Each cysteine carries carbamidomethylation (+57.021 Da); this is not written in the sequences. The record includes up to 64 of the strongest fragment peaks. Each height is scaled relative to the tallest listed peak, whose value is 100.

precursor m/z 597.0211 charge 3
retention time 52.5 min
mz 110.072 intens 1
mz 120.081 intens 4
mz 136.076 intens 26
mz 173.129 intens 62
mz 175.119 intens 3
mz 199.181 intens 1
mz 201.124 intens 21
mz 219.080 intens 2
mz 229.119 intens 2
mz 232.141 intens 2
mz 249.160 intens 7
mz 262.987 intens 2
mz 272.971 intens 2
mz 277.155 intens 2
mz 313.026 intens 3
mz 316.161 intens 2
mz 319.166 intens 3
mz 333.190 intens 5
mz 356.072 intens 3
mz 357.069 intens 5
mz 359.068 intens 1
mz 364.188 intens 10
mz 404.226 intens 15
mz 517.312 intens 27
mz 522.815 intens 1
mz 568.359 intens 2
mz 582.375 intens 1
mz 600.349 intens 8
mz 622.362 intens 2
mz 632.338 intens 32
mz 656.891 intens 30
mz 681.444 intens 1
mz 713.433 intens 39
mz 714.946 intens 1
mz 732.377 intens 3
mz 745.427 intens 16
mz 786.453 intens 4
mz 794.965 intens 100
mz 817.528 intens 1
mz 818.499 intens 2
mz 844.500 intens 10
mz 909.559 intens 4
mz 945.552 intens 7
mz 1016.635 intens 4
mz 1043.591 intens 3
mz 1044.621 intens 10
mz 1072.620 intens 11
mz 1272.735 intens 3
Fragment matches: 136.076 -> Y immonium, 173.129 -> a2, 175.119 -> y1, 201.124 -> b2, 229.119 -> ID internal, 232.141 -> y2, 249.160 -> LY-CO internal, 277.155 -> LY internal, 316.161 -> y3-NH3, 333.190 -> y3, 364.188 -> b3, 404.226 -> y4, 517.312 -> y5, 522.815 -> b9++, 600.349 -> y11++, 632.338 -> y6, 656.891 -> y12++, 713.433 -> y13++, 745.427 -> y7, 786.453 -> y14-NH3++, 794.965 -> y14++, 844.500 -> y8, 945.552 -> b8, 1016.635 -> a9, 1043.591 -> y10, 1044.621 -> b9, 1272.735 -> b11
Assignment: SLYILRAQVIDIATGR [high, 99%]
Molecular formula: C80H137N23O23
Error: +8.8 ppm
Cleavages seen: 13 of 15
From protein: Cadherin-19 (CDH19, Q9H159)
Protein positions: 111-126
Species: Homo sapiens

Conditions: The sample was obtained from Homo sapiens. The peptides come from proteins digested with trypsin. Fragmentation was carried out by HCD.